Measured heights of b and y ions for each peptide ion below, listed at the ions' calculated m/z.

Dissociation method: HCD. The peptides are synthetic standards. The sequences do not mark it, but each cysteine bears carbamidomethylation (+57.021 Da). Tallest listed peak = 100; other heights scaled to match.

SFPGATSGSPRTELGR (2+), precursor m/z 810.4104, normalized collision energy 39
693.36 <100> "y14++"
175.12 <26> "y1"
345.22 <21> "y3"
235.11 <9> "b2"
232.14 <8> "y2"
575.31 <8> "y5"
1275.60 <5> "b13"
530.28 <4> "y10++"
474.27 <4> "y4"
828.47 <4> "y7"
486.76 <4> "y9++"
792.35 <4> "b9"
1059.55 <3> "y10"
1288.66 <3> "y13"
1385.71 <3> "y14"
616.32 <3> "y12++"
389.18 <3> "b4"
766.89 <3> "y15++"
460.22 <3> "b5"

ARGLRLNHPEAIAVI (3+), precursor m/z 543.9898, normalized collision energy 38
608.34 <100> "b11++"
664.88 <74> "b12++"
700.40 <65> "b13++"
572.82 <51> "b10++"
459.77 <22> "b8++"
132.10 <17> "y1"
231.17 <10> "y2"
749.93 <3> "b14++"
508.30 <2> "b9++"
228.15 <2> "b2"
918.54 <2> "b8"
781.48 <1> "b7"
482.27 <1> "y9++"
391.24 <1> "b7++"
616.86 <1> "y11++"
554.35 <1> "b5"
1144.63 <1> "b10"

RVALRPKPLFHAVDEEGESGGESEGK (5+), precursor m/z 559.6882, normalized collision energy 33
639.35 <100> "b17+++"
534.32 <99> "b14+++"
577.33 <90> "b15+++"
663.29 <64> "y7"
462.95 <58> "b12+++"
620.35 <57> "b16+++"
750.33 <53> "y8"
606.27 <46> "y6"
420.21 <41> "y4"
495.98 <34> "b13+++"
682.37 <31> "b18+++"
204.13 <30> "y2"
439.28 <29> "b11+++"
658.41 <19> "b11++"
375.67 <18> "y8++"
800.98 <16> "b14++"
693.93 <15> "b12++"
743.46 <15> "b13++"
549.25 <15> "y5"
333.18 <9> "y3"
589.88 <8> "b10++"
298.70 <8> "b5++"
147.11 <5> "y1"
332.15 <4> "y7++"
958.53 <4> "b17++"
865.50 <4> "b15++"
711.38 <4> "b19+++"
516.35 <3> "b9++"
930.02 <3> "b16++"
411.28 <3> "b7++"
936.39 <3> "y10"
879.37 <2> "y9"
303.64 <2> "y6++"
275.13 <1> "y5++"

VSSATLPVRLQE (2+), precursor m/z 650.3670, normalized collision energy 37
741.43 <100> "y6"
955.56 <19> "y8"
854.51 <18> "y7"
1113.63 <9> "y10"
187.11 <7> "b2"
1026.59 <6> "y9"
1200.66 <5> "y11"
545.30 <5> "y4"
371.22 <3> "y6++"
644.37 <3> "y5"
911.53 <2> "b9"
274.14 <2> "b3"
148.06 <1> "y1"
446.22 <1> "b5"
276.12 <1> "y2"
345.18 <1> "b4"
559.31 <1> "b6"
389.20 <1> "y3"
1024.61 <1> "b10"

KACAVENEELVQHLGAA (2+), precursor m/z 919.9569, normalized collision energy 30
754.86 <100> "b13++"
468.26 <70> "y5"
811.40 <64> "b14++"
839.91 <52> "b15++"
875.43 <46> "b16++"
1371.66 <41> "b12"
530.28 <41> "b5"
1243.60 <37> "b11"
1144.53 <32> "b10"
1031.45 <26> "b9"
596.32 <25> "y6"
431.21 <23> "b4"
695.38 <22> "y7"
1309.64 <21> "y12"
659.32 <20> "b6"
902.40 <19> "b8"
1180.60 <19> "y11"
572.77 <19> "b10++"
360.17 <17> "b3"
937.51 <13> "y9"
200.14 <12> "b2"
808.47 <11> "y8"
516.23 <11> "b9++"
622.30 <11> "b11++"
331.20 <9> "y4"
773.36 <8> "b7"
469.26 <7> "y9++"
1408.71 <7> "y13"
1066.55 <7> "y10"
161.09 <6> "y2"
820.39 <4> "y15++"
1479.74 <4> "y14"
686.33 <2> "b12++"
218.11 <2> "y3"

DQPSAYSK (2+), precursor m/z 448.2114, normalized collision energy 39
234.14 <100> "y2"
147.11 <88> "y1"
652.33 <85> "y6"
555.28 <64> "y5"
397.21 <47> "y3"
468.25 <40> "y4"
326.67 <21> "y6++"
244.09 <19> "b2"

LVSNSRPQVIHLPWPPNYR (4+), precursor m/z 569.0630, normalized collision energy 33
929.46 <100> "y7"
646.33 <81> "y5"
882.48 <39> "b8"
549.28 <21> "y4"
323.67 <17> "y5++"
213.16 <17> "b2"
616.35 <12> "b11++"
465.24 <11> "y7++"
832.41 <10> "y6"
687.70 <8> "y17+++"
981.55 <8> "b9"
1042.55 <6> "y8"
175.12 <5> "y1"
1094.63 <5> "b10"
441.74 <4> "b8++"
521.78 <4> "y8++"
1231.69 <3> "b11"
672.89 <3> "b12++"
1179.61 <3> "y9"
452.23 <1> "y3"
720.72 <1> "y18+++"
416.71 <1> "y6++"
491.28 <1> "b9++"
300.19 <1> "b3"
338.18 <1> "y2"
275.14 <1> "y4++"

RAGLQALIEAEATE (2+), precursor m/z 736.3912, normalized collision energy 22
576.82 <100> "b11++"
249.11 <93> "y2"
612.34 <91> "b12++"
662.86 <81> "b13++"
1223.67 <49> "b12"
823.51 <46> "b8"
512.30 <41> "b10++"
1152.64 <31> "b11"
320.15 <28> "y3"
710.43 <27> "b7"
952.56 <24> "b9"
649.27 <22> "y6"
1023.59 <20> "b10"
476.78 <20> "b9++"
148.06 <16> "y1"
449.19 <13> "y4"
762.35 <11> "y7"
520.22 <11> "y5"
597.35 <9> "b6"
526.31 <6> "b5"
412.26 <6> "b8++"
398.25 <3> "b4"
1324.72 <3> "b13"
355.72 <2> "b7++"
875.44 <2> "y8"
946.47 <1> "y9"
1074.53 <1> "y10"
228.15 <1> "b2"

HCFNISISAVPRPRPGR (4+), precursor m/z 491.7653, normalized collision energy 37
546.82 <100> "y10++"
559.21 <99> "b4"
646.88 <72> "y12++"
298.10 <59> "b2"
603.36 <46> "y11++"
175.12 <43> "y1"
280.11 <38> "b4++"
672.29 <31> "b5"
503.31 <22> "y9++"
582.35 <21> "y5"
469.28 <19> "y13+++"
418.25 <18> "y7++"
760.44 <16> "y14++"
364.88 <15> "y10+++"
445.17 <15> "b3"
329.19 <13> "y3"
703.42 <13> "y13++"
759.32 <10> "b6"
402.58 <9> "y11+++"
431.59 <8> "y12+++"
380.17 <6> "b6++"
467.79 <6> "y8++"
835.50 <4> "y7"